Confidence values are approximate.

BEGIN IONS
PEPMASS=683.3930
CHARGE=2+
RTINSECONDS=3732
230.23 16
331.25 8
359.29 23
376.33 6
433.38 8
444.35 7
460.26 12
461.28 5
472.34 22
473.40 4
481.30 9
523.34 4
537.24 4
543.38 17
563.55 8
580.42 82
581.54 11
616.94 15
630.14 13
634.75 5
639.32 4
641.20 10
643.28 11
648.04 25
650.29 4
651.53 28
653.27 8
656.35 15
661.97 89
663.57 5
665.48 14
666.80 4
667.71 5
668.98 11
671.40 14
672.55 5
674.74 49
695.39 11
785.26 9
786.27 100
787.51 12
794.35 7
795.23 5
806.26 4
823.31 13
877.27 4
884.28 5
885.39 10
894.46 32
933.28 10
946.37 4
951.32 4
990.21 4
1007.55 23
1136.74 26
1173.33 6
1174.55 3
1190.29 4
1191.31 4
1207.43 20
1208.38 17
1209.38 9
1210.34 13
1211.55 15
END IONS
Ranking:
1. (+229.16)-ELGEGAFGK(+229.16): highly likely
PTMs: a TMT 6/10/11-plex tag on the N-terminus and a TMT 6/10/11-plex tag on K9 | Calculated monoisotopic mass: 1364.7706 Da | Mass error: +0.6 ppm | Share of listed intensity explained: 43% | Cleavages seen: 6 of 8 | Observed mass: 1364.771 Da | Residues whose order the peaks leave open: G3-G5
Assignments: 331.25 = a1+, 359.29 = b1+, 376.33 = y1+, 433.38 = y2+, 444.35 = a2+, 472.34 = b2+, 473.40 = b2+ iso1, 580.42 = y3+, 581.54 = y3+ iso1, 651.53 = y4+, 674.74 = precursor-H2O++, 786.27 = b6+, 894.46 = y7+, 933.28 = b7+, 1007.55 = y8+

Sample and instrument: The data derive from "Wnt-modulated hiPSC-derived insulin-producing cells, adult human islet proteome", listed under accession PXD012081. The sample was obtained from Homo sapiens. Sample conditions: run type: fraction series; material: hiPSC-derived pancreatic endocrine cells and adult pancreatic islets (mixed in TMT pool); extract: basic pH reversed-phase peptide fraction. Enzymatic digestion was performed using trypsin. Acquired on Orbitrap Fusion with CID. Fragment tolerance: 0.5 m/z.